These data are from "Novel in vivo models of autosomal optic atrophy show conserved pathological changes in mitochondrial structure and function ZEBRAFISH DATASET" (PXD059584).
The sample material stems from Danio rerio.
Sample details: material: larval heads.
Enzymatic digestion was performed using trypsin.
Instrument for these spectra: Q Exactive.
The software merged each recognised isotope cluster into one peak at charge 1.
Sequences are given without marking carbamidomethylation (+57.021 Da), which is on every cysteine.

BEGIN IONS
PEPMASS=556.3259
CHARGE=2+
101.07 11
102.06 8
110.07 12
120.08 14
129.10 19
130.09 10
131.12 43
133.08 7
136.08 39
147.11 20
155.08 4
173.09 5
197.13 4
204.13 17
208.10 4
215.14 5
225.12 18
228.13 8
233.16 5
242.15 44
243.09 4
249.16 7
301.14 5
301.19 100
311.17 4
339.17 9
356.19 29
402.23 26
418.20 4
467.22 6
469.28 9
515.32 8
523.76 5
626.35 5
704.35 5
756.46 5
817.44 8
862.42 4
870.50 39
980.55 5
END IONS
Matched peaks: {"101.07": "imm(Q)", "129.10": "y1-H2O", "130.09": "y1-NH3", "147.11": "y1", "155.08": "int(PG)", "197.13": "int(LT-H2O)", "204.13": "y2", "215.14": "int(LT)", "225.12": "b2-NH3", "228.13": "int(NL)", "242.15": "b2", "249.16": "y5-H2O++", "301.19": "y3", "339.17": "b3-NH3", "356.19": "b3", "402.23": "y4", "469.28": "b4", "515.32": "y5", "626.35": "y6-NH3", "756.46": "y7", "870.50": "y8", "980.55": "y9-H2O"}
Assignment: LQNLQLTPGK (confidence 99%)
Molecular formula: C49H86N14O15 | Calculated mass: 1110.6397 Da | Bonds covered: 8 of 9 | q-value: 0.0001 | Order not shown by the fragments: L1-Q2